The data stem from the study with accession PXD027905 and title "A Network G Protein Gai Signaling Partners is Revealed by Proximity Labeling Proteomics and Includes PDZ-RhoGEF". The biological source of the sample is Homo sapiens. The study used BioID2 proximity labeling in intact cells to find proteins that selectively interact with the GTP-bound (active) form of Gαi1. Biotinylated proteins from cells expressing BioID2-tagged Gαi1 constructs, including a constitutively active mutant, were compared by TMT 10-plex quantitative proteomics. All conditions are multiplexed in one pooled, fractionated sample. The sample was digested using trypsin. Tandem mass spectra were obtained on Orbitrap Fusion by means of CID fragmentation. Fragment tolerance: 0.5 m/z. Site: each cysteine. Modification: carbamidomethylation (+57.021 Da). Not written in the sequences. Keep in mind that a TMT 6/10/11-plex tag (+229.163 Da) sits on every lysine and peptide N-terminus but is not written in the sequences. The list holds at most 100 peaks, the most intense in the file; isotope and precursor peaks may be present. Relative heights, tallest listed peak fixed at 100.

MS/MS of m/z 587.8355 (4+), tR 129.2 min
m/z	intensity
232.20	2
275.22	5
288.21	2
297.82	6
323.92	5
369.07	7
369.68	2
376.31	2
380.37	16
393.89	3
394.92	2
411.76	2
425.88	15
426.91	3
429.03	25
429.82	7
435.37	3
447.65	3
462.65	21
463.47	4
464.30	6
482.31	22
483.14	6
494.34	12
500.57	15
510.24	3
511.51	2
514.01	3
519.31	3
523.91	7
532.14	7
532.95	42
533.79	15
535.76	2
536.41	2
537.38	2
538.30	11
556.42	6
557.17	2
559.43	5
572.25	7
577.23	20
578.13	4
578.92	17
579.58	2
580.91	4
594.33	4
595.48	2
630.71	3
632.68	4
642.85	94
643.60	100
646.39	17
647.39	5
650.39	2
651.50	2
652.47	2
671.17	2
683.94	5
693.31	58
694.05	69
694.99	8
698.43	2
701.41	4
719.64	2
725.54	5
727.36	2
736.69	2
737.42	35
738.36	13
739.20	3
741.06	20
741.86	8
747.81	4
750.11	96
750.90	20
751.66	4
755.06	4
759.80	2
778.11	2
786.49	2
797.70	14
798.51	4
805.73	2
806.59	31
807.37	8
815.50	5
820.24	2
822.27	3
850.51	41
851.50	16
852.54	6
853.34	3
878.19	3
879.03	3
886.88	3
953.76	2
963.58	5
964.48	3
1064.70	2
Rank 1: FSLCILTPEKEHFIR (almost certain)
Mods: only the fixed ones; Calculated monoisotopic mass: 2347.3128 Da; Mass error: +0.0 ppm; Matched intensity: 55%; Bonds covered: 8 of 14; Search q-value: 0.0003; Source protein: Myosin phosphatase Rho-interacting protein (MPRIP, Q6WCQ1)
Identified fragments:
435.37 → y3
701.41 → y5
642.85 → y8^2
429.03 → y8^3
693.31 → y9^2
462.65 → y9^3
750.11 → y10^2
500.57 → y10^3
806.59 → y11^2
538.30 → y11^3
464.30 → b2
577.23 → b3
737.42 → b4
850.51 → b5
425.88 → b5^2
963.58 → b6
482.31 → b6^2
1064.70 → b7
532.95 → b7^2
741.06 → y10-18^2
797.70 → y11-18^2
578.13 → b3+i
738.36 → b4+i
851.50 → b5+i
964.48 → b6+i